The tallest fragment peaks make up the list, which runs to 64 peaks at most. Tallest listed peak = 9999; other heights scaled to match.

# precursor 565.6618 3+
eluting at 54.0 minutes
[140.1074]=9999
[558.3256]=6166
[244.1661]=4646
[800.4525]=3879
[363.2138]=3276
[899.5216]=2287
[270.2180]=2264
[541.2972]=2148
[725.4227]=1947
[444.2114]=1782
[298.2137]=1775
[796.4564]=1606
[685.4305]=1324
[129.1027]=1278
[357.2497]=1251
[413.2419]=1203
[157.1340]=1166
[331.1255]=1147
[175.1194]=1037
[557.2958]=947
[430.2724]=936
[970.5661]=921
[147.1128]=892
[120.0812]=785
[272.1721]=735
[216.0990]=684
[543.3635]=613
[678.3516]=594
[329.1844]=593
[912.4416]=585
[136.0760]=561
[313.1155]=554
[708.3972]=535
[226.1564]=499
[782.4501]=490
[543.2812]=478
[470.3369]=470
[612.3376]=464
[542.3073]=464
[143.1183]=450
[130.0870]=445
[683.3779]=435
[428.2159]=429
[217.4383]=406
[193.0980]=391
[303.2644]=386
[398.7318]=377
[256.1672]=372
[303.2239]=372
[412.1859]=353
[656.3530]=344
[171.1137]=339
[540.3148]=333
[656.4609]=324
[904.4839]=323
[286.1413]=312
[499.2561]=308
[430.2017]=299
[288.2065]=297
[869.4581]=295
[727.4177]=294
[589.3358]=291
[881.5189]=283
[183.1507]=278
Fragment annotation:
  147.1128 y_1 +K
  244.1661 y_2 +P
  357.2497 y_3 +L
  470.3369 y_4 +I
  685.4305 y_6 +SQ
  800.4525 y_7 +D
  899.5216 y_8 +V
  970.5661 y_9 +A
  298.2137 b_2 +K(prop)I
  413.2419 b_3 +D
  541.2972 b_4 +Q
  725.4227 b_5 +K(prop)
  363.2138 b_5^2
  796.4564 b_6 +A
  398.7318 b_6^2
  129.1027 y_1-H2O
  130.0870 y_1-NH3
  226.1564 y_2-H2O
  782.4501 y_7-H2O
  881.5189 y_8-H2O
  708.3972 b_5-NH3
  157.1340 a_1
  270.2180 a_2
  143.1183 internal AV-CO
  171.1137 internal AV
  216.0990 internal SQ
  256.1672 internal K(prop)A
  286.1413 internal AVD
  313.1155 internal DSQ-H2O
  329.1844 internal SQI
  331.1255 internal DSQ
  428.2159 internal DQK(prop)
  444.2114 internal DSQI
  499.2561 internal DQK(prop)A
Sequence: K(prop)IDQK(prop)AVDSQILPK, fairly high, 85%; alternatively (prop)-KIDQK(prop)AVDSQILPK, very low, 5%
The fragments leave the site open.
PTMs: propionylation on K1 and propionylation on K5 | Formula: C76H131N19O24 | Monoisotopic mass: 1693.9614 Da | Precursor error: +1.3 ppm | Share of listed intensity explained: 58% | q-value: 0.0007 | Source protein: Large ribosomal subunit protein eL6 (RPL6, Q02878) | Observed mass: 1693.964 Da | Order taken from the database: K1-I2, S9-Q10

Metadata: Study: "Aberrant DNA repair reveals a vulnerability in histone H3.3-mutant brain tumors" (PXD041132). Species sampled: Homo sapiens. Sample conditions: strain: U2OS; material: cells (histone gel bands from total extract). Protease used: trypsin. Mass spectrometer Q Exactive HF, fragmentation HCD.